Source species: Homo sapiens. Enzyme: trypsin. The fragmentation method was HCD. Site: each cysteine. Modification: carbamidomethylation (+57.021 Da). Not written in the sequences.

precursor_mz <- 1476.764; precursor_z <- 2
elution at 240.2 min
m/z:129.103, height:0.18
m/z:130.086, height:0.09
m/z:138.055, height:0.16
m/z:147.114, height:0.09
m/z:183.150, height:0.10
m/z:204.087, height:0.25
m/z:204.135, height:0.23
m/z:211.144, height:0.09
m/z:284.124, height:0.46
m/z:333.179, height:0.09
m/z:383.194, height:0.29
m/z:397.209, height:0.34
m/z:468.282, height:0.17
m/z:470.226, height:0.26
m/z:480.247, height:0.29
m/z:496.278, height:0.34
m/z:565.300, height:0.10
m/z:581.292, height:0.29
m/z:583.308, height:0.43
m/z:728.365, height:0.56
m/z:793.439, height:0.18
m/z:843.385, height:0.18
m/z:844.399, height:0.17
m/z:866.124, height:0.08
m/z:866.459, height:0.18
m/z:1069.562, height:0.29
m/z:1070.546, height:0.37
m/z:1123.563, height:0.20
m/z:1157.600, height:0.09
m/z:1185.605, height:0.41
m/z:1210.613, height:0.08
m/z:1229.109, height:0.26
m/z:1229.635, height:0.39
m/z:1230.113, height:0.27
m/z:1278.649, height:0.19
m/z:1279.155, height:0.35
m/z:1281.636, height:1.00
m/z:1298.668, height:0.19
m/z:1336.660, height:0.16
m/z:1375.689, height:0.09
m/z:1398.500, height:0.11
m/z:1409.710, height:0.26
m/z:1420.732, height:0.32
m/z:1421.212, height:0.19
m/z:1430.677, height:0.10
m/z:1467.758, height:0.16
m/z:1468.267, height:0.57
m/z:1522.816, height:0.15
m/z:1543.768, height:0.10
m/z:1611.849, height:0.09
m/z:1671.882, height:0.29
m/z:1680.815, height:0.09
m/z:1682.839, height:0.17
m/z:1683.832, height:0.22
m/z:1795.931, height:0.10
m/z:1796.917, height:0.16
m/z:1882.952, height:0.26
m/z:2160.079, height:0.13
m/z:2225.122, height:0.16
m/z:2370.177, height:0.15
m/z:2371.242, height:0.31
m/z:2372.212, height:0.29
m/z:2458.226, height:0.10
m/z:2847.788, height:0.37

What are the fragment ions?
m/z 1281.636: y11
m/z 1468.267: p-NH3++
m/z 728.365: y6
m/z 284.124: internal PAD
m/z 583.308: b6
m/z 1185.605: y20++
m/z 1070.546: b10
m/z 1279.155: y22++ M+1
m/z 397.209: b4
m/z 496.278: b5
m/z 383.194: internal PADV
m/z 2372.212: b21
m/z 1671.882: b15
m/z 581.292: y5
m/z 1069.562: y9
m/z 480.247: y4
m/z 1229.109: y21++
m/z 1882.952: y16
m/z 470.226: internal PADVS
m/z 1409.710: y12
m/z 204.135: y2
m/z 1683.832: y14 M+1
m/z 1278.649: y22++
m/z 843.385: y7
m/z 793.439: b8
m/z 129.103: y1-H2O
m/z 1682.839: y14
m/z 468.282: a5
m/z 2225.122: b20
m/z 1467.758: p-H2O++
m/z 2370.177: y20
m/z 1522.816: y13
m/z 2160.079: y18
m/z 183.150: a2
m/z 1430.677: b13
m/z 1543.768: b14
m/z 1795.931: y15
m/z 565.300: b6-H2O
m/z 333.179: y3
m/z 211.144: b2
m/z 147.114: y1
m/z 130.086: y1-NH3
m/z 1157.600: b11

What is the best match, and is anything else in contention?
LPADVSPINYSLCLKPDLLDFTFEGK
Confidence in the match: 99%

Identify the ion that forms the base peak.
At m/z 1281.636: y11, corresponding to the last 11 residues (PDLLDFTFEGK), charge 1+.